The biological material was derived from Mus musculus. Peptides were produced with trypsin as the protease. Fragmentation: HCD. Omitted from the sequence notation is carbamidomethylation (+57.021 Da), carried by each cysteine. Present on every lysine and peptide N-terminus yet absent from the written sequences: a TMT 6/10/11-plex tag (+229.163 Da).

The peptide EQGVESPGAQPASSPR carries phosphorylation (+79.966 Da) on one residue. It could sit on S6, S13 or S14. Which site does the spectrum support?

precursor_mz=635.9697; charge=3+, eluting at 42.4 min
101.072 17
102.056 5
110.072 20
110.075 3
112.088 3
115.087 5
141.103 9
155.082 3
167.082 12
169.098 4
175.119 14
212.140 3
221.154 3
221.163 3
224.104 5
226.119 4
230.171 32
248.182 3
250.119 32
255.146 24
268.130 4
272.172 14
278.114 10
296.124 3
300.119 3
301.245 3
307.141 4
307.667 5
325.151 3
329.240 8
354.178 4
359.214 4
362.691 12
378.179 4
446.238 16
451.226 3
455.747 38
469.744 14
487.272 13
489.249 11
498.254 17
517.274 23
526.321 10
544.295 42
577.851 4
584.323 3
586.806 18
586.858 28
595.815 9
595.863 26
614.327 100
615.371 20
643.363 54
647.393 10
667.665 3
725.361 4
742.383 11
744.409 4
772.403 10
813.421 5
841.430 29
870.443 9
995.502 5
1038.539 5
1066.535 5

It is S6, and not S13, that fits y4+ at 446.238, y5+ at 517.274 and y6+ at 614.327. On the basis of y4+ at 446.238, y5+ at 517.274 and y6+ at 614.327, the site that fits is S6, not S14. The modification lies on S6, hence EQGVES[+79.9663]PGAQPASSPR.

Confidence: almost certain, 99%
Fragment ions:
y1+ 175.119
y2+ 272.172
y4+ 446.238
y5+ 517.274
y6+ 614.327
y6++ 307.667
y7+ 742.383
y8+ 813.421
y9+ 870.443
b1+ 359.214
b2+ 487.272
b3+ 544.295
b4+ 643.363
b5+ 772.403
y2-NH3+ 255.146
y7-NH3+ 725.361
y7-H2O++ 362.691
b6-H3PO4+ 841.430
b8-H3PO4+ 995.502
b9-H3PO4+ 1066.535
a4+ 615.371
a5+ 744.409
int(PA-CO) 141.103
int(PG) 155.082
int(PA) 169.098
int(QP) 226.119
int(PGAQ) 354.178
Imm-Q 101.072
Imm-E 102.056
Imm-R-NH3 112.088
whole tag 230.171